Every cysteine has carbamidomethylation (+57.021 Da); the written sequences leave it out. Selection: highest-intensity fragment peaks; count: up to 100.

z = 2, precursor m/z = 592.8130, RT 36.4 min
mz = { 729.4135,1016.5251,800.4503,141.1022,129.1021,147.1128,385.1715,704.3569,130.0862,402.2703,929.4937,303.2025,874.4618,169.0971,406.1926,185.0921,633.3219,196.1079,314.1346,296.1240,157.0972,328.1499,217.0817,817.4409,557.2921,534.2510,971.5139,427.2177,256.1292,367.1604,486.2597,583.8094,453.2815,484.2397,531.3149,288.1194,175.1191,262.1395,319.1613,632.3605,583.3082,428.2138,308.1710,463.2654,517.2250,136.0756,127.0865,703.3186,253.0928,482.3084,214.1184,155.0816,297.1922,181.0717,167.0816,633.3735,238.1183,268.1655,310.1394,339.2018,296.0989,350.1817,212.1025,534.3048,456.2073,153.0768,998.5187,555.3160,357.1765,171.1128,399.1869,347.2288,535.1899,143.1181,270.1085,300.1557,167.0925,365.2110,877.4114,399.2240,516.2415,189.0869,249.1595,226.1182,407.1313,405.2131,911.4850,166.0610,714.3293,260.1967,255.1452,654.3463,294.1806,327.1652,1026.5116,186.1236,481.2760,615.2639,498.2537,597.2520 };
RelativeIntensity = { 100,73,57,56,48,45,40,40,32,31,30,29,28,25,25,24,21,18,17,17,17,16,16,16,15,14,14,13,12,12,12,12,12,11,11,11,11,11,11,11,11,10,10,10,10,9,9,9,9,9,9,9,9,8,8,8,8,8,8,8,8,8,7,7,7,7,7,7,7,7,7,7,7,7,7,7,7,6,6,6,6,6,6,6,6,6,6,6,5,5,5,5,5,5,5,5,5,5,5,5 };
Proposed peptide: APSEAPTEVGVK 99%
PTMs: none
Matched intensity: 62%
Protein: Contactin-1 (CNTN1, Q12860)
Location: 807-818
Observed mass: 1183.611 Da
Order not fixed by the main ion series: G10-V11
Ion assignments:
y1-H2O: 129.1021
y1-NH3: 130.0862
a2: 141.1022
y1: 147.1128
VG internal: 157.0972
PS-H2O internal: 167.0816
b2: 169.0971
PS internal: 185.0921
SE-CO internal: 189.0869
SE internal: 217.0817
b3-H2O: 238.1183
b3: 256.1292
SEA-H2O internal: 270.1085
SEA internal: 288.1194
PSE-H2O internal: 296.1240
y3: 303.2025
y6-NH3(2+): 308.1710
PTE-H2O internal: 310.1394
PSE internal: 314.1346
PTE internal: 328.1499
a4: 357.1765
y7(2+): 365.2110
b4-H2O: 367.1604
b4: 385.1715
EAPT internal: 399.1869
y4: 402.2703
PTEV internal: 427.2177
a5: 428.2138
b5: 456.2073
PTEVG internal: 484.2397
y5: 531.3149
y11(2+): 557.2921
PTEVGV internal: 583.3082
precursor-H2O(2+): 583.8094
y6: 632.3605
y7: 729.4135
y8: 800.4503
y9-H2O: 911.4850
y9: 929.4937
y10-H2O: 998.5187
y10: 1016.5251

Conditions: In terms of species, the sample is from Homo sapiens. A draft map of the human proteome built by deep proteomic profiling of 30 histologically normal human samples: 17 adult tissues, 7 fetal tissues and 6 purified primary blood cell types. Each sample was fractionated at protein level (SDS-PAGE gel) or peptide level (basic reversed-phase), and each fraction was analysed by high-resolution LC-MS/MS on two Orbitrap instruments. Sample details: clinical group: histologically normal; time: fetal; material: brain; extract: basic reversed-phase peptide fractionation; method: basic reversed-phase fractionation, LTQ Orbitrap Elite; fraction: 23. The data were collected using HCD fragmentation.